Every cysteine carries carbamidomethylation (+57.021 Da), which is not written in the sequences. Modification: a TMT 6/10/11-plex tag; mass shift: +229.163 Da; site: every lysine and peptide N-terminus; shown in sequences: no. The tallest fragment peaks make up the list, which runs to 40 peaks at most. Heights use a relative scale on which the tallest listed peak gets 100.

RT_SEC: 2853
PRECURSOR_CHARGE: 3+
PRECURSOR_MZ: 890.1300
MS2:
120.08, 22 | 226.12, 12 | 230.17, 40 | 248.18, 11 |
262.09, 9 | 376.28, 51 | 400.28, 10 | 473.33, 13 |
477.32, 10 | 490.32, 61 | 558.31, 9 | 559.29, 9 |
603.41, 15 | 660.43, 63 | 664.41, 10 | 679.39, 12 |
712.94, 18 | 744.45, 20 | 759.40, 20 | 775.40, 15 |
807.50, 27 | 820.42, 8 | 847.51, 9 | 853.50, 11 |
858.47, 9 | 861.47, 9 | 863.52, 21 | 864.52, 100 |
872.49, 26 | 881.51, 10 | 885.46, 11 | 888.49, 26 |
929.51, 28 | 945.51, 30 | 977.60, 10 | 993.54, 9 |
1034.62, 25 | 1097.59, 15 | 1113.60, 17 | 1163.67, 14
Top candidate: GIGM[Oxidation]GNLGPAGM[Oxidation]GMEGIGFGINK [0.50]; GIGM[Oxidation]GNLGPAGMGM[Oxidation]EGIGFGINK [0.40]; GIGMGNLGPAGM[Oxidation]GM[Oxidation]EGIGFGINK [0.10]
The peaks do not settle the modification site.
Species: Rattus norvegicus
Measured neutral mass: 2667.368 Da
Peak assignments for the leading candidate: 376.28 y(1), 490.32 y(2), 603.41 y(3), 660.43 y(4), 807.50 y(5), 864.52 y(6), 977.60 y(7), 1034.62 y(8), 1163.67 y(9), 400.28 b(2), 775.40 b(6), 888.49 b(7), 945.51 b(8), 1113.60 b(10), 881.51 b(8)-CH4SO, 226.12 GPA internal, 262.09 GM[Oxidation]G internal, 120.08 immonium F, 230.17 cleaved tag

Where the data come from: The sample was taken from Rattus norvegicus. Sample details: material: adenohypophysis; multiplexed conditions: negative control and GnRH (gonadorelin) treated. The proteins underwent trypsin digestion. MS instrument: Q Exactive HF | fragmentation: HCD.